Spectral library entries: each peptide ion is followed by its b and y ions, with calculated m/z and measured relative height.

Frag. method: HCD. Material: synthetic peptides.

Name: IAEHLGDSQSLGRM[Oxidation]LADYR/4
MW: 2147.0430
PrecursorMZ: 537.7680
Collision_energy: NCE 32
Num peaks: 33
175.119 5 y1
185.128 7 b2
226.119 1 b4^2
338.182 100 y2
368.685 3 b7^2
412.201 3 b8^2
451.230 13 b4
453.209 4 y3
476.230 2 b9^2
499.248 17 y8^2
519.746 1 b10^2
524.246 2 y4
555.790 11 y9^2
564.314 6 b5
599.306 44 y10^2
612.300 10 y16^3
621.336 2 b6
637.330 2 y5
655.315 6 y17^3
658.651 1 b18^3
663.335 7 y11^2
678.994 17 y18^3
706.851 5 y12^2
736.362 10 b7
756.367 2 b14^2
764.365 1 y13^2
784.366 6 y6
792.875 15 y14^2
823.394 8 b8
849.417 15 y15^2
917.947 1 y16^2
951.453 2 b9
1038.485 1 b10

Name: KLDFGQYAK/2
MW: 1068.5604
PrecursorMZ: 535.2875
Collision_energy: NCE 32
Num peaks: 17
147.113 28 y1
218.150 21 y2
242.186 11 b2
281.155 1 b5^2
345.184 2 b6^2
357.213 12 b3
381.213 24 y3
426.716 1 b7^2
504.282 3 b4
509.272 4 y4
566.293 22 y5
689.362 19 b6
713.362 44 y6
828.389 100 y7
852.425 13 b7
923.462 11 b8
941.473 70 y8

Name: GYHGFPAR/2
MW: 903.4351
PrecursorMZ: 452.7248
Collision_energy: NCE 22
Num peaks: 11
175.119 4 y1
221.092 2 b2
342.682 100 y6^2
358.151 24 b3
415.172 4 b4
424.214 5 y7^2
490.277 7 y4
547.299 47 y5
562.241 5 b5
684.358 7 y6
730.331 2 b7

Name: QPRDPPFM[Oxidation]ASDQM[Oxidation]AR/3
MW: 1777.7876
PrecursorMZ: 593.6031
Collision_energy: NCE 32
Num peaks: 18
175.119 20 y1
226.119 3 b2
246.156 4 y2
297.653 12 b5^2
346.180 5 b6^2
362.158 4 y6^2
382.220 4 b3
393.191 6 y3
419.714 4 b7^2
497.247 14 b4
521.250 22 y4
594.299 100 b5
636.277 20 y5
641.781 27 y11^2
723.309 59 y6
794.346 71 y7
838.421 23 b7
941.382 20 y8

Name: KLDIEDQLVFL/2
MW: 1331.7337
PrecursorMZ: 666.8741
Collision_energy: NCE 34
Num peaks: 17
132.102 10 y1
242.186 1 b2
279.170 100 y2
300.174 1 b5^2
357.213 3 b3
357.687 1 b6^2
378.239 1 y3
421.716 6 b7^2
470.297 5 b4
478.258 3 b8^2
527.793 1 b9^2
599.340 6 b5
714.367 9 b6
842.425 32 b7
955.509 42 b8
1054.578 33 b9
1201.646 2 b10

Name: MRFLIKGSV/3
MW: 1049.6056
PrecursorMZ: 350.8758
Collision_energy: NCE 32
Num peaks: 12
118.086 21 y1
205.118 8 y2
218.112 4 b3^2
262.140 5 y3
288.149 100 b2
390.235 67 y4
423.755 6 b7^2
435.217 68 b3
467.271 9 b8^2
503.319 31 y5
548.301 61 b4
661.385 31 b5